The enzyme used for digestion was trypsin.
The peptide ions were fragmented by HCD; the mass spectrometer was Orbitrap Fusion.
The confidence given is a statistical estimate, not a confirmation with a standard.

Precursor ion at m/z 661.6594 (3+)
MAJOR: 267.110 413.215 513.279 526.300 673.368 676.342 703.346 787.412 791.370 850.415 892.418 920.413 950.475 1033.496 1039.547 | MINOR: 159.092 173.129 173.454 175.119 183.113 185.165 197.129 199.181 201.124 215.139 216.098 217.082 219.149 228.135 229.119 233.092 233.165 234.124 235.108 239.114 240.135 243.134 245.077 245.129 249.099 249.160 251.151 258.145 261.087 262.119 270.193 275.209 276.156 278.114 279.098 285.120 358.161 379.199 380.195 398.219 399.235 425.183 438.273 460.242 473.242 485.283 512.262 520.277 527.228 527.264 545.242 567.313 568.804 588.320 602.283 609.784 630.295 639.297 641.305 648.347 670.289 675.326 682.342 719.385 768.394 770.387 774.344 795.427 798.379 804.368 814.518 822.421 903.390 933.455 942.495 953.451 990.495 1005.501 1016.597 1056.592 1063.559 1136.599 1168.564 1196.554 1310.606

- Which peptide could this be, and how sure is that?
  RLENYDELYNFLHEK [99%]

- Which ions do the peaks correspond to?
  215.139 -> int LE-CO, 217.082 -> int DE-CO, 234.124 -> int NF-CO, 239.114 -> int HE-CO, 243.134 -> int LE, 245.077 -> int DE, 249.099 -> int HE-H2O, 251.151 -> int LH, 258.145 -> y2-H2O, 262.119 -> int NF, 267.110 -> int HE, 270.193 -> b2, 276.156 -> y2, 278.114 -> int NY, 279.098 -> int YD, 358.161 -> int DEL, 380.195 -> int LHE, 398.219 -> int FLH, 399.235 -> b3, 413.215 -> y3, 425.183 -> int YNF, 485.283 -> a4, 512.262 -> int NFLH, 513.279 -> b4, 526.300 -> y4, 527.264 -> int FLHE, 648.347 -> a5, 673.368 -> y5, 676.342 -> b5, 770.387 -> y6-NH3, 774.344 -> b6-NH3, 787.412 -> y6, 791.370 -> b6, 892.418 -> a7, 903.390 -> b7-NH3, 920.413 -> b7, 933.455 -> y7-NH3, 950.475 -> y7, 1005.501 -> a8, 1033.496 -> b8, 1063.559 -> y8, 1168.564 -> a9, 1196.554 -> b9, 1310.606 -> b10